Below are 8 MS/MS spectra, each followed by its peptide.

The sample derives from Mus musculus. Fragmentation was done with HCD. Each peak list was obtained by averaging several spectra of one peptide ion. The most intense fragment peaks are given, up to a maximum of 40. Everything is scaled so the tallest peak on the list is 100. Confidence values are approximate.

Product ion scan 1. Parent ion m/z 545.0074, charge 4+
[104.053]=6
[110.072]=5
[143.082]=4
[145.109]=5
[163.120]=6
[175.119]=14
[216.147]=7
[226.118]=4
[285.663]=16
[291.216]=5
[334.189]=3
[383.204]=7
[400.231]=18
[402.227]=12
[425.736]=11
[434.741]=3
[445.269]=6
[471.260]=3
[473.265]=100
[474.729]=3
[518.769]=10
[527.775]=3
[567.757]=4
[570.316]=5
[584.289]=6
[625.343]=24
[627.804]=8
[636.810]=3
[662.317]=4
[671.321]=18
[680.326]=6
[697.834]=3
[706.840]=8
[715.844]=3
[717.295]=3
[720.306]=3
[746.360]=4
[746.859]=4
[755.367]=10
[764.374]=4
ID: [+144.1021]-AWAPPASSMADRS[+79.9663]PQPQR (confidence 99%)
PTMs: an iTRAQ 4-plex tag on the N-terminus and phosphorylation on S13
Elemental formula: C87[13C]3H142N28[15N]O30PS
Species: Mus musculus
Annotation:
[104.053]=6 [imm. M]
[110.072]=5 [unassigned]
[143.082]=4 [unassigned]
[145.109]=5 [whole tag]
[163.120]=6 [unassigned]
[175.119]=14 [y1]
[216.147]=7 [b1]
[226.118]=4 [internal PQ]
[285.663]=16 [unassigned]
[291.216]=5 [unassigned]
[334.189]=3 [unassigned]
[383.204]=7 [y3-NH3]
[400.231]=18 [y3]
[402.227]=12 [b2]
[425.736]=11 [y7-H3PO4++]
[434.741]=3 [unassigned]
[445.269]=6 [a3]
[471.260]=3 [unassigned]
[473.265]=100 [b3]
[474.729]=3 [y7++]
[518.769]=10 [y9-H3PO4++]
[527.775]=3 [unassigned]
[567.757]=4 [y9++]
[570.316]=5 [b4]
[584.289]=6 [y10-H3PO4++]
[625.343]=24 [y5]
[627.804]=8 [y11-H3PO4++]
[636.810]=3 [unassigned]
[662.317]=4 [unassigned]
[671.321]=18 [y12-H3PO4++]
[680.326]=6 [unassigned]
[697.834]=3 [unassigned]
[706.840]=8 [y13-H3PO4++]
[715.844]=3 [unassigned]
[717.295]=3 [unassigned]
[720.306]=3 [y12++]
[746.360]=4 [unassigned]
[746.859]=4 [unassigned]
[755.367]=10 [y14-H3PO4++]
[764.374]=4 [unassigned]

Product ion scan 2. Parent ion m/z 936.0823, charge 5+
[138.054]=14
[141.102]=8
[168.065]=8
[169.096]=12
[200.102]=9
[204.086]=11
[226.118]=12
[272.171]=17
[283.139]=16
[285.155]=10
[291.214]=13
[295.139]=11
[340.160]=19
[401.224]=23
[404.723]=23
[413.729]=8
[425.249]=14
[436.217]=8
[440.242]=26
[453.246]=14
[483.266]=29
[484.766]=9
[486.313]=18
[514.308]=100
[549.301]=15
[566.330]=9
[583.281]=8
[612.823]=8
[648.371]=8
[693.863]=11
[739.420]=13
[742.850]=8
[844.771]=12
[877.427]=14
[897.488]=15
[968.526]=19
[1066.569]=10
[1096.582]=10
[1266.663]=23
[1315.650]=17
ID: [+144.1021]-AGAGLPQSAAQQSAPANGILVPNGFSK[+144.1021]LEEPPELNRQS[+79.9663]PNPR (confidence 90%)
PTMs: an iTRAQ 4-plex tag on the N-terminus, an iTRAQ 4-plex tag on K27 and phosphorylation on S38
Elemental formula: C194[13C]6H324N59[15N]2O66P
Species: Mus musculus
Annotation:
[138.054]=14 [unassigned]
[141.102]=8 [internal AP-CO]
[168.065]=8 [unassigned]
[169.096]=12 [internal AP]
[200.102]=9 [internal AQ]
[204.086]=11 [unassigned]
[226.118]=12 [internal PQ]
[272.171]=17 [y2]
[283.139]=16 [internal PAN]
[285.155]=10 [internal NGI]
[291.214]=13 [unassigned]
[295.139]=11 [unassigned]
[340.160]=19 [internal PANG]
[401.224]=23 [b4]
[404.723]=23 [unassigned]
[413.729]=8 [unassigned]
[425.249]=14 [unassigned]
[436.217]=8 [unassigned]
[440.242]=26 [unassigned]
[453.246]=14 [internal PANGI]
[483.266]=29 [y4]
[484.766]=9 [unassigned]
[486.313]=18 [a5]
[514.308]=100 [b5]
[549.301]=15 [unassigned]
[566.330]=9 [internal PANGIL]
[583.281]=8 [internal PQSAAQ]
[612.823]=8 [unassigned]
[648.371]=8 [unassigned]
[693.863]=11 [y12-H3PO4++]
[739.420]=13 [b7]
[742.850]=8 [y12++]
[844.771]=12 [unassigned]
[877.427]=14 [y21+++]
[897.488]=15 [b9]
[968.526]=19 [b10]
[1066.569]=10 [unassigned]
[1096.582]=10 [b11]
[1266.663]=23 [y21-H3PO4++]
[1315.650]=17 [y21++]

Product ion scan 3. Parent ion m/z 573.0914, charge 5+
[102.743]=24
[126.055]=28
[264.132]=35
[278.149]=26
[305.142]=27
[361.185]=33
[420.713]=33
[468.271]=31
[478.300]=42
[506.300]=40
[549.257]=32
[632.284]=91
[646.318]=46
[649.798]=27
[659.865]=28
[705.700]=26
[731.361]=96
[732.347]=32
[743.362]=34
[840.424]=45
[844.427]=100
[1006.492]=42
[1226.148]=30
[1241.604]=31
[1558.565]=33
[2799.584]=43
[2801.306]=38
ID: [+144.1021]-C[+57.0215]PTEVLLTPPTPLPPPS[+79.9663]PPPASTDR (confidence 90%)
PTMs: an iTRAQ 4-plex tag on the N-terminus, carbamidomethylation on C1 and phosphorylation on S17
Elemental formula: C122[13C]3H202N30[15N]O41PS
Species: Mus musculus
Annotation:
[102.743]=24 [unassigned]
[126.055]=28 [unassigned]
[264.132]=35 [unassigned]
[278.149]=26 [unassigned]
[305.142]=27 [b1]
[361.185]=33 [unassigned]
[420.713]=33 [y8++]
[468.271]=31 [unassigned]
[478.300]=42 [unassigned]
[506.300]=40 [internal PPTPL]
[549.257]=32 [y5]
[632.284]=91 [b4]
[646.318]=46 [y6]
[649.798]=27 [y12++]
[659.865]=28 [unassigned]
[705.700]=26 [unassigned]
[731.361]=96 [b5]
[732.347]=32 [unassigned]
[743.362]=34 [y7]
[840.424]=45 [y8]
[844.427]=100 [b6]
[1006.492]=42 [y10-H3PO4]
[1226.148]=30 [unassigned]
[1241.604]=31 [unassigned]
[1558.565]=33 [unassigned]
[2799.584]=43 [unassigned]
[2801.306]=38 [unassigned]

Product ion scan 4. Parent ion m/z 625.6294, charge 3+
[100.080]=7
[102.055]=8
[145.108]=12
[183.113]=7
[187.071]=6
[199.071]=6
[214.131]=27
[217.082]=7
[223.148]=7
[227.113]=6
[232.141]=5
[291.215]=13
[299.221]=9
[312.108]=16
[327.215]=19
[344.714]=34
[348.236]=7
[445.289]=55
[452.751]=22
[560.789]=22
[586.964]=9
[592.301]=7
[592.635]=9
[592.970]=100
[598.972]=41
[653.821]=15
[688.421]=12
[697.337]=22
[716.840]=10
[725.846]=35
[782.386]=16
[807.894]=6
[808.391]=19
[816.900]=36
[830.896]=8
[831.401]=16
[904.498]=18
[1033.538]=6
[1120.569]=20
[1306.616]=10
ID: [+144.1021]-S[+79.9663]LGSGESESESRPGK[+144.1021] (confidence 85%); [+144.1021]-SLGS[+79.9663]GESESESRPGK[+144.1021] (confidence 15%)
PTMs: an iTRAQ 4-plex tag on the N-terminus, phosphorylation on S1 and an iTRAQ 4-plex tag on K15
Elemental formula: C67[13C]6H124N21[15N]2O32P
Species: Mus musculus
Annotation (top candidate):
[100.080]=7 [unassigned]
[102.055]=8 [imm. E]
[145.108]=12 [whole tag]
[183.113]=7 [unassigned]
[187.071]=6 [internal GE]
[199.071]=6 [internal ES-H2O]
[214.131]=27 [unassigned]
[217.082]=7 [internal ES]
[223.148]=7 [y3++]
[227.113]=6 [unassigned]
[232.141]=5 [unassigned]
[291.215]=13 [y1]
[299.221]=9 [unassigned]
[312.108]=16 [b1]
[327.215]=19 [b2-H3PO4]
[344.714]=34 [y5++]
[348.236]=7 [y2]
[445.289]=55 [y3]
[452.751]=22 [y7++]
[560.789]=22 [y9++]
[586.964]=9 [unassigned]
[592.301]=7 [unassigned]
[592.635]=9 [unassigned]
[592.970]=100 [precursor-H3PO4+++]
[598.972]=41 [unassigned]
[653.821]=15 [y11++]
[688.421]=12 [y5]
[697.337]=22 [y12++]
[716.840]=10 [y13-H2O++]
[725.846]=35 [y13++]
[782.386]=16 [y14++]
[807.894]=6 [unassigned]
[808.391]=19 [unassigned]
[816.900]=36 [unassigned]
[830.896]=8 [unassigned]
[831.401]=16 [unassigned]
[904.498]=18 [y7]
[1033.538]=6 [y8]
[1120.569]=20 [y9]
[1306.616]=10 [unassigned]

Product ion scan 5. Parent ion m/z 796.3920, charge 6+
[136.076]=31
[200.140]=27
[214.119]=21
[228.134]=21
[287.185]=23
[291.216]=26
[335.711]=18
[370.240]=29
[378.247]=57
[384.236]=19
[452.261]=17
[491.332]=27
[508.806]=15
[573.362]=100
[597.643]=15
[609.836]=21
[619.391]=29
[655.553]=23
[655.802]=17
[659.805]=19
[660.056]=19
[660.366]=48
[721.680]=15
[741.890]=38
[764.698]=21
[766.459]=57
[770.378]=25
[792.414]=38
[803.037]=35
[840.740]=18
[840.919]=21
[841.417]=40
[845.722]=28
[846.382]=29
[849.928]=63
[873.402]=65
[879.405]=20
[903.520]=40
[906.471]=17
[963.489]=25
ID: [+144.1021]-SK[+144.1021]S[+79.9663]PPPPEEEAK[+144.1021]DEEEDQTLVNLDTYTSDLHFQISK[+144.1021] (confidence 90%); [+144.1021]-S[+79.9663]K[+144.1021]SPPPPEEEAK[+144.1021]DEEEDQTLVNLDTYTSDLHFQISK[+144.1021] (confidence 10%)
PTMs: an iTRAQ 4-plex tag on the N-terminus, an iTRAQ 4-plex tag on K2, phosphorylation on S3, an iTRAQ 4-plex tag on K12 and an iTRAQ 4-plex tag on K36
Elemental formula: C194[13C]12H323N48[15N]4O75P
Species: Mus musculus
Annotation (top candidate):
[136.076]=31 [imm. Y]
[200.140]=27 [internal NL-CO]
[214.119]=21 [internal VN]
[228.134]=21 [internal NL]
[287.185]=23 [b3-H3PO4++]
[291.216]=26 [y1]
[335.711]=18 [b4-H3PO4++]
[370.240]=29 [unassigned]
[378.247]=57 [y2]
[384.236]=19 [b5-H3PO4++]
[452.261]=17 [y6++]
[491.332]=27 [y3]
[508.806]=15 [y7++]
[573.362]=100 [b3-H3PO4]
[597.643]=15 [unassigned]
[609.836]=21 [y9++]
[619.391]=29 [y4]
[655.553]=23 [unassigned]
[655.802]=17 [unassigned]
[659.805]=19 [unassigned]
[660.056]=19 [unassigned]
[660.366]=48 [unassigned]
[721.680]=15 [b15+++]
[741.890]=38 [y11++]
[764.698]=21 [b16+++]
[766.459]=57 [y5]
[770.378]=25 [unassigned]
[792.414]=38 [y12++]
[803.037]=35 [b17+++]
[840.740]=18 [unassigned]
[840.919]=21 [y13-H2O++]
[841.417]=40 [y13-NH3++]
[845.722]=28 [b18+++]
[846.382]=29 [unassigned]
[849.928]=63 [y13++]
[873.402]=65 [unassigned]
[879.405]=20 [b19+++]
[903.520]=40 [y6]
[906.471]=17 [y14++]
[963.489]=25 [y15++]

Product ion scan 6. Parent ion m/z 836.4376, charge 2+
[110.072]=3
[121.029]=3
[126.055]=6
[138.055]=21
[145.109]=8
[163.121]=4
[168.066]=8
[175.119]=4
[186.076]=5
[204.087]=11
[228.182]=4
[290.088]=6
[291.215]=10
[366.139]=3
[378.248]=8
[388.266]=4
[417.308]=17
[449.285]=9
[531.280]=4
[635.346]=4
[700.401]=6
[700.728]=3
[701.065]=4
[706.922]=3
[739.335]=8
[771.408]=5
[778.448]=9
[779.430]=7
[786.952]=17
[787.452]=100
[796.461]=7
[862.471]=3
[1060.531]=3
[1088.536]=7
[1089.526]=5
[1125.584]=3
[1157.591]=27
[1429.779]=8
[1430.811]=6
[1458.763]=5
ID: [+144.1021]-K[+144.1021]PS[+79.9663]ELNGEASK[+144.1021] (confidence 99%)
PTMs: an iTRAQ 4-plex tag on the N-terminus, an iTRAQ 4-plex tag on K1, phosphorylation on S3 and an iTRAQ 4-plex tag on K11
Elemental formula: C60[13C]9H119N17[15N]3O25P
Species: Mus musculus
Annotation:
[110.072]=3 [unassigned]
[121.029]=3 [unassigned]
[126.055]=6 [unassigned]
[138.055]=21 [unassigned]
[145.109]=8 [whole tag]
[163.121]=4 [unassigned]
[168.066]=8 [unassigned]
[175.119]=4 [unassigned]
[186.076]=5 [unassigned]
[204.087]=11 [unassigned]
[228.182]=4 [unassigned]
[290.088]=6 [unassigned]
[291.215]=10 [y1]
[366.139]=3 [unassigned]
[378.248]=8 [y2]
[388.266]=4 [unassigned]
[417.308]=17 [b1]
[449.285]=9 [y3]
[531.280]=4 [unassigned]
[635.346]=4 [y5]
[700.401]=6 [unassigned]
[700.728]=3 [unassigned]
[701.065]=4 [unassigned]
[706.922]=3 [unassigned]
[739.335]=8 [unassigned]
[771.408]=5 [unassigned]
[778.448]=9 [unassigned]
[779.430]=7 [unassigned]
[786.952]=17 [unassigned]
[787.452]=100 [precursor-H3PO4++]
[796.461]=7 [unassigned]
[862.471]=3 [y7]
[1060.531]=3 [y9-H3PO4]
[1088.536]=7 [unassigned]
[1089.526]=5 [unassigned]
[1125.584]=3 [unassigned]
[1157.591]=27 [y10-H3PO4]
[1429.779]=8 [unassigned]
[1430.811]=6 [unassigned]
[1458.763]=5 [unassigned]

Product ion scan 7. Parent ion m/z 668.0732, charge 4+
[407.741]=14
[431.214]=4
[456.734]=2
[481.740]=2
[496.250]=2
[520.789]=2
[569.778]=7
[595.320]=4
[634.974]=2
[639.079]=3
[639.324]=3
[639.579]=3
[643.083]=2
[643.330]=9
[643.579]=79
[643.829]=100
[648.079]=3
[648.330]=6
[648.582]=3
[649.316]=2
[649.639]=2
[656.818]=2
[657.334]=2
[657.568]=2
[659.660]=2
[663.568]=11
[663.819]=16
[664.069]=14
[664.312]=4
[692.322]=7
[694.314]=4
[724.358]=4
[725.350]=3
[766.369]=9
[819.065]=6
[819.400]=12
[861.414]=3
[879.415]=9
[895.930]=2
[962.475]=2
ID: [+144.1021]-K[+144.1021]GDRS[+79.9663]PEPGQTWTHEVFSSR (confidence 90%)
PTMs: an iTRAQ 4-plex tag on the N-terminus, an iTRAQ 4-plex tag on K1 and phosphorylation on S5
Elemental formula: C107[13C]6H174N33[15N]2O38P
Annotation:
[407.741]=14 [b5-H3PO4++]
[431.214]=4 [y7++]
[456.734]=2 [b5++]
[481.740]=2 [y8++]
[496.250]=2 [y4]
[520.789]=2 [b7-H3PO4++]
[569.778]=7 [b7++]
[595.320]=4 [y5]
[634.974]=2 [unassigned]
[639.079]=3 [unassigned]
[639.324]=3 [unassigned]
[639.579]=3 [unassigned]
[643.083]=2 [unassigned]
[643.330]=9 [unassigned]
[643.579]=79 [precursor-H3PO4++++]
[643.829]=100 [precursor-H3PO4++++ M+1]
[648.079]=3 [unassigned]
[648.330]=6 [unassigned]
[648.582]=3 [unassigned]
[649.316]=2 [b14+++]
[649.639]=2 [unassigned]
[656.818]=2 [unassigned]
[657.334]=2 [unassigned]
[657.568]=2 [unassigned]
[659.660]=2 [unassigned]
[663.568]=11 [precursor-H2O++++]
[663.819]=16 [precursor-NH3++++]
[664.069]=14 [precursor-NH3++++ M+1]
[664.312]=4 [precursor-NH3++++ M+2]
[692.322]=7 [b15+++]
[694.314]=4 [y17+++]
[724.358]=4 [y6]
[725.350]=3 [b16+++]
[766.369]=9 [y13++]
[819.065]=6 [unassigned]
[819.400]=12 [unassigned]
[861.414]=3 [y7]
[879.415]=9 [y15++]
[895.930]=2 [b13-H2O++]
[962.475]=2 [y8]

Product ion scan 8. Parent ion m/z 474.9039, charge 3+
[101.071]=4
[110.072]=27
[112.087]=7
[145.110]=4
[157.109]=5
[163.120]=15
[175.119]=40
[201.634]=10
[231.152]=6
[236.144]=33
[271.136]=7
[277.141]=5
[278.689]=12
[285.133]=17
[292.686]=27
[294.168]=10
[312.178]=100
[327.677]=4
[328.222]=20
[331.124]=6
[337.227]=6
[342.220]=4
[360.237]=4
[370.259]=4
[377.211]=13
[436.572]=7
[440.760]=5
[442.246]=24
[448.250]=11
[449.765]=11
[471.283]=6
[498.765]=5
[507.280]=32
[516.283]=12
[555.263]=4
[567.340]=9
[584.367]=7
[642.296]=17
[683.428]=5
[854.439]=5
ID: [+144.1021]-TRS[+79.9663]LVSQDHR (confidence 95%); [+144.1021]-T[+79.9663]RSLVSQDHR (confidence 5%)
PTMs: an iTRAQ 4-plex tag on the N-terminus and phosphorylation on S3
Elemental formula: C52[13C]3H96N20[15N]O21P
Species: Mus musculus
Annotation (top candidate):
[101.071]=4 [imm. Q]
[110.072]=27 [imm. H]
[112.087]=7 [imm. R-NH3]
[145.110]=4 [whole tag]
[157.109]=5 [y1-H2O]
[163.120]=15 [unassigned]
[175.119]=40 [y1]
[201.634]=10 [b2++]
[231.152]=6 [unassigned]
[236.144]=33 [b3-H3PO4++]
[271.136]=7 [unassigned]
[277.141]=5 [unassigned]
[278.689]=12 [unassigned]
[285.133]=17 [b3++]
[292.686]=27 [b4-H3PO4++]
[294.168]=10 [y2-H2O]
[312.178]=100 [y2]
[327.677]=4 [unassigned]
[328.222]=20 [unassigned]
[331.124]=6 [internal SQD]
[337.227]=6 [unassigned]
[342.220]=4 [b5-H3PO4++]
[360.237]=4 [unassigned]
[370.259]=4 [unassigned]
[377.211]=13 [unassigned]
[436.572]=7 [unassigned]
[440.760]=5 [unassigned]
[442.246]=24 [precursor-H3PO4+++]
[448.250]=11 [unassigned]
[449.765]=11 [b7-H3PO4++]
[471.283]=6 [b3-H3PO4]
[498.765]=5 [unassigned]
[507.280]=32 [b8-H3PO4++]
[516.283]=12 [unassigned]
[555.263]=4 [y4]
[567.340]=9 [unassigned]
[584.367]=7 [b4-H3PO4]
[642.296]=17 [y5]
[683.428]=5 [b5-H3PO4]
[854.439]=5 [unassigned]